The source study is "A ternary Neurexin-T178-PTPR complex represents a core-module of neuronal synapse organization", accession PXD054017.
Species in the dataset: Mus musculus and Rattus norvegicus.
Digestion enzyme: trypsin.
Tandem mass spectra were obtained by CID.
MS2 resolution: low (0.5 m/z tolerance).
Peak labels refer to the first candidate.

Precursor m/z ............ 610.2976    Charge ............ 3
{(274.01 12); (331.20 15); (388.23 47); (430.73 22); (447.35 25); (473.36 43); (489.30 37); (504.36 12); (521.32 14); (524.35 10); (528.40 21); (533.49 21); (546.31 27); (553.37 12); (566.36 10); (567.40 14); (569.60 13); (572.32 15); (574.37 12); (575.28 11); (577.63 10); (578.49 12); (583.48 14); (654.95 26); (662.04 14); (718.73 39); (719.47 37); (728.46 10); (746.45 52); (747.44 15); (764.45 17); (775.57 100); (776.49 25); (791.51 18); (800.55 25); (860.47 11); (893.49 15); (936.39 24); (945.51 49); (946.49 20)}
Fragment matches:
331.20 y3+
388.23 y4+
489.30 y5+
746.45 y7+
893.49 y8+
447.35 y8++
654.95 y13++
718.73 y14++
800.55 y15++
521.32 b4+
764.45 b7+
936.39 b9+
572.32 y6-H2O+
728.46 y7-H2O+
791.51 y15-H2O++
662.04 b12-H2O++
533.49 y10++ or b10-H2O++
747.44 y7+ isotope
Call: TKYQGGEGDFK(+27.99)TTGPSK
Match confidence: 45%
Next best: TKYQGGEGDFKT(+27.99)TGPSK, 35%; TKYQGGEGDFKTT(+27.99)GPSK, 10%
The peaks do not settle the modification site.